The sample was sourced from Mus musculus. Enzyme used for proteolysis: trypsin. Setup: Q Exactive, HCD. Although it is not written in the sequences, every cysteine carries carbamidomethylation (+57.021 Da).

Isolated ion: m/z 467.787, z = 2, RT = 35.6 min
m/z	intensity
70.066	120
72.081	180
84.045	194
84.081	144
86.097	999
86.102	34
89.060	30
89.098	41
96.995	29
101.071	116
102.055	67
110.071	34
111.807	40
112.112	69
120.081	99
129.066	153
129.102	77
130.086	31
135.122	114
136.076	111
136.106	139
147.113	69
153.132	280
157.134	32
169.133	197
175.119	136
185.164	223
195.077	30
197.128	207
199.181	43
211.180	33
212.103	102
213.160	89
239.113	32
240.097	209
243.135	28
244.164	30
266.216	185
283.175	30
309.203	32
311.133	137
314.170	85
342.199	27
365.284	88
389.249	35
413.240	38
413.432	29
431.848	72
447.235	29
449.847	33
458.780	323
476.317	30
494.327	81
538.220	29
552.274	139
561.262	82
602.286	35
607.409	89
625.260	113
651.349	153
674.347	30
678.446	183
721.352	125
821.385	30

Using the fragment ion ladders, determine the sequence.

The 2+ precursor at m/z 467.787 corresponds to a neutral mass of 933.559 Da.

y series, read from the C-terminus, beginning at water plus a proton (19.018):
y1 153.132: +134.114 = K(+6.02)
y2 266.216: +113.084 = L/I
y3 365.284: +99.068 = V
y4 494.327: +129.043 = E
y5 607.409: +113.082 = L/I
y6 678.446: +71.037 = A
Mass difference, last y ion to MH+: 256.12 = a mass that would fit Q + Q

These singly charged ions give only part of the sequence: [gap 256.12]ALEVLK[Label:13C(6)]. L = Leu or Ile.

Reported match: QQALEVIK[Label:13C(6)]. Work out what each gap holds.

256.12 = QQ (calculated 256.117)
Its calculated mass is 933.559 Da, and the precursor gives 933.559.

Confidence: 99%
Peak assignments:
| m/z | ion |
|---|---|
| 153.132 | y1 |
| 266.216 | y2 |
| 365.284 | y3 |
| 494.327 | y4 |
| 607.409 | y5 |
| 678.446 | y6 |
| 135.122 | y1-H2O |
| 136.106 | y1-NH3 |
| 476.317 | y4-H2O |
| 239.113 | b2-H2O |
| 240.097 | b2-NH3 |
| 311.133 | b3-NH3 |
| 552.274 | b5-H2O |
| 651.349 | b6-H2O |
| 101.071 | a1 |
| 458.780 | precursor-H2O^2 |
| 185.164 | int. VI-CO |
| 213.160 | int. VI |
| 243.135 | int. LE |
| 314.170 | int. ALE |
| 342.199 | int. LEV |
| 413.240 | int. ALEV |
| 72.081 | imm V |
| 84.045 | imm E-H2O |
| 86.097 | imm L/I |
| 102.055 | imm E |